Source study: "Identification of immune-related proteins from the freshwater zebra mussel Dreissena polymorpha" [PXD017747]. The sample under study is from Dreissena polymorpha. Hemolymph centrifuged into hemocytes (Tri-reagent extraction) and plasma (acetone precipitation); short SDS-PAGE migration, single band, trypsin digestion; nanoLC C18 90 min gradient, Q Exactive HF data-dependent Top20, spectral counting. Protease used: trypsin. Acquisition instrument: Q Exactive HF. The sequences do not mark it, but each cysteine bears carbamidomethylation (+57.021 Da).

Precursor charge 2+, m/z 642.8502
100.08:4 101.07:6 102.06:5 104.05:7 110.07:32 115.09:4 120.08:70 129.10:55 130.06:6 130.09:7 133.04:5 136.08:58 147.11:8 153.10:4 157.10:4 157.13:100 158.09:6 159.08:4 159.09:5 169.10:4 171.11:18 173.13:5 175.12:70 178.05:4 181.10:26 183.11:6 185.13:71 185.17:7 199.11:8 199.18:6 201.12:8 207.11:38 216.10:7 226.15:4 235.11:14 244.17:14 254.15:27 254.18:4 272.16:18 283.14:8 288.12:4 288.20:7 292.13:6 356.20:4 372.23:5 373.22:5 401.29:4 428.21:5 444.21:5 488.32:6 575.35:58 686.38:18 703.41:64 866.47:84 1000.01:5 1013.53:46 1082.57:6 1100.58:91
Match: ALSFYQSSILR, 99%
Modifications: none
Formula: C59H93N15O17
Theoretical neutral mass: 1283.6874 Da
Precursor error: -1.2 ppm
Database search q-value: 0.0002
Observed mass: 1283.686 Da
Peak identities: 101.07 Q immonium; 120.08 F immonium; 136.08 Y immonium; 157.13 a2+; 158.09 y1-NH3+; 173.13 LS-CO internal; 175.12 y1+; 183.11 LS-H2O internal; 185.13 b2+; 201.12 LS internal; 207.11 SF-CO internal; 216.10 QS internal; 235.11 SF internal; 244.17 a3+; 254.15 b3-H2O+; 272.16 b3+; 288.20 y2+; 292.13 YQ internal; 401.29 y3+; 488.32 y4+; 575.35 y5+; 686.38 y6-NH3+; 703.41 y6+; 866.47 y7+; 1013.53 y8+; 1082.57 y9-H2O+; 1100.58 y9+